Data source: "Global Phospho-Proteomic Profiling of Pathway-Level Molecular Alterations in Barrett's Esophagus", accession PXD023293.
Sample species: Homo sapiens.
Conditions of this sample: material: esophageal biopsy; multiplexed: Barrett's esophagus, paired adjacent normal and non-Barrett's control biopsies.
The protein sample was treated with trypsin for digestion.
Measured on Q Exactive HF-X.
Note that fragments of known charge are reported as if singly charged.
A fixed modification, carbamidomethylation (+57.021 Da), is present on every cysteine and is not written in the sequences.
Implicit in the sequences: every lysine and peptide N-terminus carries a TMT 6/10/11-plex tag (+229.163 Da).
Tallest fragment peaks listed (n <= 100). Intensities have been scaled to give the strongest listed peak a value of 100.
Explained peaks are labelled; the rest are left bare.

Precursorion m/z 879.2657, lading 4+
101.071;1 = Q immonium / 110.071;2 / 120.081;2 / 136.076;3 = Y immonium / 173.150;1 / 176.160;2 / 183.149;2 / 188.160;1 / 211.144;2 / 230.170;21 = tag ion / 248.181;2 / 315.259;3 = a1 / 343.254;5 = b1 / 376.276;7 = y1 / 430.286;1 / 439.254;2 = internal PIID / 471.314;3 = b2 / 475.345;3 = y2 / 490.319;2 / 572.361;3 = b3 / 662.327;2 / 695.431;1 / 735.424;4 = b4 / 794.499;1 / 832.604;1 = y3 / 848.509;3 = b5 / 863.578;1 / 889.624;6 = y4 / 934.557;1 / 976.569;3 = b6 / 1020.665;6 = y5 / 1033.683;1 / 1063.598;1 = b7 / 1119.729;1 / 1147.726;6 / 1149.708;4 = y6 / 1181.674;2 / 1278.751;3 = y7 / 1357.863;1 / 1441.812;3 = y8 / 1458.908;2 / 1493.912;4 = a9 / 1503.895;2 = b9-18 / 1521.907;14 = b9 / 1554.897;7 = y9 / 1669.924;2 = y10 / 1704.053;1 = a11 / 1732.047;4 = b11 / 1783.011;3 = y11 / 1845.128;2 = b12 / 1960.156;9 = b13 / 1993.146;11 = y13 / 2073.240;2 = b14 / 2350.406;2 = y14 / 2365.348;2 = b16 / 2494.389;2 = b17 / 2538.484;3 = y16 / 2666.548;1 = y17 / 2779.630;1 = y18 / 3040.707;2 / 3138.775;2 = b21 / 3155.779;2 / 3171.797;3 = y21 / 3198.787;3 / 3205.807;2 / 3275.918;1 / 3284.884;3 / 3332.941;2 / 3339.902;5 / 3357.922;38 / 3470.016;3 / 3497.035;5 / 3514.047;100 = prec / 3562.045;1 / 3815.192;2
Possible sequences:
  IQTYLQSTKPIIDLYEEMGKVK (confidence 0.99)
Intensity explained: 71%; Backbone bonds with an ion: 20 of 21; Source protein: UMP-CMP kinase (CMPK1, P30085); Protein positions: 152-173; Protein's organism: Homo sapiens; Residues the ladder does not order: P10-I11